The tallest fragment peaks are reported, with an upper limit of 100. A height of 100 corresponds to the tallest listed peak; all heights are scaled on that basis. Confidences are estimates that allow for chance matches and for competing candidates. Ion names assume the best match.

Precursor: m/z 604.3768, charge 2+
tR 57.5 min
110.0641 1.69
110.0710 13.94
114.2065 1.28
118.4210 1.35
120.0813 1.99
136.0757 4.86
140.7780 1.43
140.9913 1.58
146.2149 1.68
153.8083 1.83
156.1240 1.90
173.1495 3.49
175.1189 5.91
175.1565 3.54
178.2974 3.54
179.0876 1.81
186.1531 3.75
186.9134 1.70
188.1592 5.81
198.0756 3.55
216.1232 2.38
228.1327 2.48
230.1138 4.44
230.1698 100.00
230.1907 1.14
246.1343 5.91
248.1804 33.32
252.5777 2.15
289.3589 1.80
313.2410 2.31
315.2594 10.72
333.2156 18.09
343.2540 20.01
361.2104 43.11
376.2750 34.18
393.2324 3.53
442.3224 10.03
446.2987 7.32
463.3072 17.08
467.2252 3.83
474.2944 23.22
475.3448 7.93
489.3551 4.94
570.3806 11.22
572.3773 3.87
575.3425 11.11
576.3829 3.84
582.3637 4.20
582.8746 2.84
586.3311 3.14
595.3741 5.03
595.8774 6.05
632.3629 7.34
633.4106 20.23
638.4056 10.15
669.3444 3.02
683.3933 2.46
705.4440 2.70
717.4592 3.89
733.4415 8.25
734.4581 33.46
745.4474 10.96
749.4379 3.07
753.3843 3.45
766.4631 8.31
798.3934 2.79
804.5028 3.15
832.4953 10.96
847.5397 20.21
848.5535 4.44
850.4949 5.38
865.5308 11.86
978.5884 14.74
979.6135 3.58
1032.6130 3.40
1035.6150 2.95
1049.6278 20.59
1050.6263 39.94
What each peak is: 376.2750: y1 +K[TMT6plex] | 463.3072: y2 +S | 633.4106: y4 +GL | 734.4581: y5 +T | 847.5397: y6 +I | 361.2104: b1 +[TMT6plex]-M | 474.2944: b2 +I | 575.3425: b3 +T | 632.3629: b4 +G | 745.4474: b5 +L | 333.2156: a1 | 446.2987: a2 | 595.3741: parent-H2O++ | 230.1698: cleaved tag | 595.8774: parent-H2O++ isotope
Assignment: [TMT6plex]-MITGLSK[TMT6plex]
Match confidence: 0.99
Other candidates: n/a
Mods: a TMT 6/10/11-plex tag on the N-terminus and a TMT 6/10/11-plex tag on K7; Formula: C48[13C]8H100N10[15N]2O14S; Calculated mass: 1206.7412 Da; Share of listed intensity explained: 48%; Cleavages seen: 6 of 6; Protein match: DNA replication licensing factor MCM2 (Mcm2, P97310); Location: 463-469; Order not fixed by the main ion series: none

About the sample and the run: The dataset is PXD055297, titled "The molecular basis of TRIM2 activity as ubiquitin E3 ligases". The study covers Homo sapiens and Mus musculus. Conditions of this sample: method: TMT isobaric labelling, high pH reversed-phase fractionation, nanoLC-MS/MS DDA; fraction: fraction 7. Proteolytic enzyme: trypsin. The peptide ions were fragmented by HCD.